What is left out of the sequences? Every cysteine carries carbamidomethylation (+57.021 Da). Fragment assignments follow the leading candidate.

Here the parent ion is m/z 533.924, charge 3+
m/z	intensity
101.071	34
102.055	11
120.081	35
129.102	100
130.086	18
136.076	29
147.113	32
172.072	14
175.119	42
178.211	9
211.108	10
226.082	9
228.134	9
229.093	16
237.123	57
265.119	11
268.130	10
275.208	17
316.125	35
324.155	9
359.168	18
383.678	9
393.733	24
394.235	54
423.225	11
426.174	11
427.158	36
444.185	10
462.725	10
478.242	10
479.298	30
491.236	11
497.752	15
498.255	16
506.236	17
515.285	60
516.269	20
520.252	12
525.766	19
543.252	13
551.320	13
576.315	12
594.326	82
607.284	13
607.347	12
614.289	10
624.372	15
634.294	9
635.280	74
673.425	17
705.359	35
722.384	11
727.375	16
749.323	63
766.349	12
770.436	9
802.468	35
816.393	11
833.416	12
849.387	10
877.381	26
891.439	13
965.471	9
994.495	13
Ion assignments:
Imm-Q 101.071
Imm-E 102.055
Imm-F 120.081
y1-H2O 129.102
y1-NH3 130.086
y1 147.113
y2 275.208
b3 359.168
a4 478.242
y4 479.298
b4 506.236
int(SRFE) 520.252
y5-H2O 576.315
y5 594.326
a5 607.284
b5 635.280
y6-NH3 705.359
y6 722.384
b6 749.323
y7-NH3 833.416
a7 849.387
b7 877.381
Top candidate: DSRFENQQDGFKK via the M+1 peak
Certainty: 90%
Matched intensity: 46%
Bonds covered: 9 of 12
Precursor neutral mass: 1598.750 Da (M+1 peak)
Order taken from the database: D1-R3, G10-F11

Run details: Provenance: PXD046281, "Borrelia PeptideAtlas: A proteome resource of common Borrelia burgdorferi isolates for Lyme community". Sample from Borreliella burgdorferi. Sample conditions: run type: fraction series; strain: B31-5A4; extract: total proteome, high pH reversed-phase fractionation; fraction: fraction 8.